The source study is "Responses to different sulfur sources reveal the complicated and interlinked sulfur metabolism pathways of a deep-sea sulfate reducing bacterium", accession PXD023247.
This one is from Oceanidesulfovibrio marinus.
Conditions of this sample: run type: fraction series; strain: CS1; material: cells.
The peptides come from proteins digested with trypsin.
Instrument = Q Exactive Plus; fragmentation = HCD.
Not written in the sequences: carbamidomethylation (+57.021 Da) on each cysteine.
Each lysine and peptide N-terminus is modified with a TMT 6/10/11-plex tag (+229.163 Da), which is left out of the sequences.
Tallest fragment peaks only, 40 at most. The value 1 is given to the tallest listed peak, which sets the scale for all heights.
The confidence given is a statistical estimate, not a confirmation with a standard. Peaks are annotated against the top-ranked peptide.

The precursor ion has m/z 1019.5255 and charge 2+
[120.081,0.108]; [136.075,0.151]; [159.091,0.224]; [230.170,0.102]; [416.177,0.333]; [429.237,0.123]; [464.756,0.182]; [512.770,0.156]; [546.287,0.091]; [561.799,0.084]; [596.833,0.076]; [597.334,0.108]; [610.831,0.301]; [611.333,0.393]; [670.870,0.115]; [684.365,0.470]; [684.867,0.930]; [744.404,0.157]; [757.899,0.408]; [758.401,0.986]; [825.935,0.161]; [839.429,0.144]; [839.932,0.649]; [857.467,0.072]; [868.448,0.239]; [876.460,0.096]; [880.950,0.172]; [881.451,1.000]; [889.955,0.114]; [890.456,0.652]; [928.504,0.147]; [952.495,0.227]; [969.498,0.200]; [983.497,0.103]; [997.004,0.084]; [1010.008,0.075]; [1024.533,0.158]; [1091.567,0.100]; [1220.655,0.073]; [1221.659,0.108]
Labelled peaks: 416.18: y4 | 857.47: b7 | 928.50: b8 | 1091.57: b9 | 120.08: immonium F | 136.08: immonium Y | 230.17: whole tag
What it could be:
1. ATAQNAAAYFGITLPDNA, probability 0.60